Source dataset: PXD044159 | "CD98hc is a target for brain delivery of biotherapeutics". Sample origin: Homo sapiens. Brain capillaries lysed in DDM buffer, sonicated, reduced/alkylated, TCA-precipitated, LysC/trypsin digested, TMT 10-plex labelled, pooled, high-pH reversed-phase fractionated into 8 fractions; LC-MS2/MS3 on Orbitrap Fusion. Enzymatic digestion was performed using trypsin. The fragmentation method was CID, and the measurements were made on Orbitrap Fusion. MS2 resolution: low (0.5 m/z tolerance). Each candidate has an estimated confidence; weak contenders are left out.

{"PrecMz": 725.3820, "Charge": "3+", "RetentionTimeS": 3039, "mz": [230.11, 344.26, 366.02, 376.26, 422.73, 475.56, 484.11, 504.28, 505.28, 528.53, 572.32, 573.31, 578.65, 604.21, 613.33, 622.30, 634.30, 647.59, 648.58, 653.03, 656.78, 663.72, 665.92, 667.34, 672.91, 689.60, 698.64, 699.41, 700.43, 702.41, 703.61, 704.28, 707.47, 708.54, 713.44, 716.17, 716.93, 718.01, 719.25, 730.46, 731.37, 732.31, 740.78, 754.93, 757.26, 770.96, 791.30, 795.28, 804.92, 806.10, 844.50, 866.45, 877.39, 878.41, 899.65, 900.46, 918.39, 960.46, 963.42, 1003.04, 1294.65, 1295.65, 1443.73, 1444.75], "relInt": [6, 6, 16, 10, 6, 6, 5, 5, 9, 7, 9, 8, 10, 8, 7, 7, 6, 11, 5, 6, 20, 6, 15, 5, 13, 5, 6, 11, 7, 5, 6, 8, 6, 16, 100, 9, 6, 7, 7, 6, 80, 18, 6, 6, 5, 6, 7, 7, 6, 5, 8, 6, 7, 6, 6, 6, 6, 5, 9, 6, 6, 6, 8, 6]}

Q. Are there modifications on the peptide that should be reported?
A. Yes. To report: a TMT 6/10/11-plex tag on K18.

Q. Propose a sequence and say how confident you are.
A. HVHPTTAPDVTSSLPEEK[+229.1629] [very strong, 99%]

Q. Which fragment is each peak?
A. 366.02 = y_4++, 376.26 = y_1, 422.73 = y_5++, 505.28 = y_2, 572.32 = b_5, 578.65 = b_11++, 613.33 = b_12-H2O++, 622.30 = b_12++, 634.30 = y_3, 656.78 = b_13-H2O++, 665.92 = b_13++, 667.34 = y_10++, 713.44 = b_14-H2O++, 716.17 = y_11++, 731.37 = y_4, 732.31 = y_4 iso1, 770.96 = b_15++, 844.50 = y_5, 1443.73 = b_14, 1444.75 = b_14 iso1

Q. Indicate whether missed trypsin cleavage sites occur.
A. No missed sites.

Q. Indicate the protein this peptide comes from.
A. Myosin phosphatase Rho-interacting protein (MPRIP, Q6WCQ1), residues 481 to 498.

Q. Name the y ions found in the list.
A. y1, y2, y3, y4, y5, y10 and y11.